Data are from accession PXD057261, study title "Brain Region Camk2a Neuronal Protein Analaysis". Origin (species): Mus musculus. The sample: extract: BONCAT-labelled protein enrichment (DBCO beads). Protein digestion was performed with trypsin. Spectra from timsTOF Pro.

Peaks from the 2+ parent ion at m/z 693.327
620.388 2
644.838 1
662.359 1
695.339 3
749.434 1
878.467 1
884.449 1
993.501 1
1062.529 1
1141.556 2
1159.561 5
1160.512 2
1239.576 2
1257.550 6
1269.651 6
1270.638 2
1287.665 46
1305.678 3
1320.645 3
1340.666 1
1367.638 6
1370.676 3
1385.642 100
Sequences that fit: {"KPS[Phospho]DEEFAVRK": "90%"}
Modified residues: phosphorylation on S3; Chemical formula: C57H93N16O22P; Explained intensity: 61%; From protein: Rho guanine nucleotide exchange factor 7 (Arhgef7, Q9ES28); Position in protein: 671-681; Protein's organism: Mus musculus; Precursor neutral mass: 1384.639 Da
Marked peaks: 620.39 (y5), 749.43 (y6), 878.47 (y7), 993.50 (y8), 1062.53 (y9-H3PO4), 1141.56 (b10-H3PO4), 1159.56 (y10-H3PO4), 1160.51 (y9), 1257.55 (y10), 1385.64 (precursor)